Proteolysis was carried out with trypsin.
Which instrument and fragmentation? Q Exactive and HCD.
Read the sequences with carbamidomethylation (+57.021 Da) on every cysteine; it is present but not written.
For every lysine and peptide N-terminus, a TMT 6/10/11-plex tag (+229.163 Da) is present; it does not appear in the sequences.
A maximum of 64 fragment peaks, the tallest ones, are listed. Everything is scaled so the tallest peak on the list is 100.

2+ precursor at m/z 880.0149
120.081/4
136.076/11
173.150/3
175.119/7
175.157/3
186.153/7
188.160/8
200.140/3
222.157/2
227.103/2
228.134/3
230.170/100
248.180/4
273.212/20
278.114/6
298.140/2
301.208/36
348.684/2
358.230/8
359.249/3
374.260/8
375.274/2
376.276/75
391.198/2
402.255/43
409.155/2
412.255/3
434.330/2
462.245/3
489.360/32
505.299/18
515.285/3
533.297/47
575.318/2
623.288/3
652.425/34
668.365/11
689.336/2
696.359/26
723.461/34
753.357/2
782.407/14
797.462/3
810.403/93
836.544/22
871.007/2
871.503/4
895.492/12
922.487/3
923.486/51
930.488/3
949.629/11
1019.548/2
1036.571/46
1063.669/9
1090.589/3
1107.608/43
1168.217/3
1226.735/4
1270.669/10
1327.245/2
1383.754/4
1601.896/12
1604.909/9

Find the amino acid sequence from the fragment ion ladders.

Precursor m/z = 880.0149, charge = 2+, neutral mass = 1758.015 Da.

y series read C-terminus first; origin at water plus a proton (19.018):
y1 376.276: +357.258 = K(+229.16)
y2 489.360: +113.084 = L/I
y3 652.425: +163.065 = Y
y4 723.461: +71.036 = A
y5 836.544: +113.083 = L/I
y6 949.629: +113.085 = L/I
y7 1063.669: +114.040 = N
y8 1226.735: +163.066 = Y
Step from the last y ion to MH+: 532.29 = a gap that could be M(+15.99) + R, after taking off the terminal +229.16

From a start of one proton (1.007), the b ions read from the N-terminal end:
b1 301.208: +300.201 = A with the terminal +229.16
b2 402.255: +101.047 = T
b3 533.297: +131.042 = M
b4 696.359: +163.062 = Y
b5 810.403: +114.044 = N
b6 923.486: +113.083 = L/I
b7 1036.571: +113.085 = L/I
b8 1107.608: +71.037 = A
b9 1270.669: +163.061 = Y
b10 1383.754: +113.085 = L/I
MH+ - H2O - last b ion: 357.26 = K(+229.16)

The peptide assignment is ATMYNLLAYIK, for which the calculated mass is 1758.016 Da. The ladders do not distinguish L from I.

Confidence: high, 99%
Marked peaks:
m/z 376.276: y1+
m/z 489.360: y2+
m/z 652.425: y3+
m/z 723.461: y4+
m/z 836.544: y5+
m/z 949.629: y6+
m/z 1063.669: y7+
m/z 1226.735: y8+
m/z 301.208: b1+
m/z 402.255: b2+
m/z 533.297: b3+
m/z 696.359: b4+
m/z 810.403: b5+
m/z 923.486: b6+
m/z 1036.571: b7+
m/z 1107.608: b8+
m/z 1270.669: b9+
m/z 1383.754: b10+
m/z 359.249: y1-NH3+
m/z 515.285: b3-H2O+
m/z 1019.548: b7-NH3+
m/z 1090.589: b8-NH3+
m/z 273.212: a1+
m/z 374.260: a2+
m/z 505.299: a3+
m/z 668.365: a4+
m/z 782.407: a5+
m/z 895.492: a6+
m/z 871.007: parent-H2O++
m/z 871.503: parent-NH3++
m/z 200.140: int NL-CO
m/z 228.134: int NL
m/z 278.114: int YN
m/z 391.198: int YNL
m/z 409.155: int MYN
m/z 412.255: int NLLA
m/z 136.076: imm Y
m/z 230.170: whole tag